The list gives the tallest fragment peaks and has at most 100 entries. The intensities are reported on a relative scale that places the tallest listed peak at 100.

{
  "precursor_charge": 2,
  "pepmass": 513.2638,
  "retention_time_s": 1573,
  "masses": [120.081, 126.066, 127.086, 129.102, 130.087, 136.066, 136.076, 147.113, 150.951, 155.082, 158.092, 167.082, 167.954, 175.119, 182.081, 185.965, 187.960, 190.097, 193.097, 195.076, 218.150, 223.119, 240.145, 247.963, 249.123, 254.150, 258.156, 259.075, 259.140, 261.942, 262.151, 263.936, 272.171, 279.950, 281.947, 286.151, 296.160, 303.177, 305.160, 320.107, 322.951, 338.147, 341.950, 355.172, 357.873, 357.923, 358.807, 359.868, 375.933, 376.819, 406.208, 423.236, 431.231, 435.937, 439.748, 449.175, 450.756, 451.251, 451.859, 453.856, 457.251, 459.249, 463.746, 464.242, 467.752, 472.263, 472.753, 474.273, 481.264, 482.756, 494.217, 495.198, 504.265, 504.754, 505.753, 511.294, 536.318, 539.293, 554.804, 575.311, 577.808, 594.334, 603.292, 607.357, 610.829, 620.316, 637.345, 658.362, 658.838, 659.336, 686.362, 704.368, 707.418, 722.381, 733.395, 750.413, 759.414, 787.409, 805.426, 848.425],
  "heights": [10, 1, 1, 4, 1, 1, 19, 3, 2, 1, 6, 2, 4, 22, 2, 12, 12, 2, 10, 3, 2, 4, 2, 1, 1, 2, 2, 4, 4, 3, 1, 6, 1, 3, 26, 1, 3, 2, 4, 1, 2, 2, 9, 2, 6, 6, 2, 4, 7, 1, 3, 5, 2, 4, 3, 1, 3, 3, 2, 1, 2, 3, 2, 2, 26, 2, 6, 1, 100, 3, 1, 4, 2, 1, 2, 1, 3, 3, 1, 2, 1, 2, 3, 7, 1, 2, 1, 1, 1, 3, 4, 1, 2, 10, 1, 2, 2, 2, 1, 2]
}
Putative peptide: M[+15.9949]RDAIFTR (99%)
Chemical formula: C43H72N14O13S; Calculated monoisotopic mass: 1024.5124 Da; Intensity explained: 42%; Bonds covered: 6 of 7; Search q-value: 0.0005; Observed mass: 1024.513 Da; Residues the ladder does not order: F6-T7
Peaks accounted for: 120.081 [F immonium], 158.092 [y1-NH3], 175.119 [y1], 240.145 [b2-CH4SO], 258.156 [y2-H2O], 259.140 [y2-NH3], 355.172 [b3-CH4SO], 406.208 [y3-NH3], 423.236 [y3], 431.231 [y7-NH3²⁺], 439.748 [y7²⁺], 481.264 [precursor-CH4SO²⁺], 504.265 [precursor-H2O²⁺], 504.754 [precursor-NH3²⁺], 536.318 [y4], 539.293 [b5-CH4SO], 603.292 [b5], 607.357 [y5], 686.362 [b6-CH4SO], 704.368 [y6-H2O], 722.381 [y6], 787.409 [b7-CH4SO]

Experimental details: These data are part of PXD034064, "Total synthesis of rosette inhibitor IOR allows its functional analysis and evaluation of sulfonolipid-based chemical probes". Enzyme used for proteolysis: trypsin.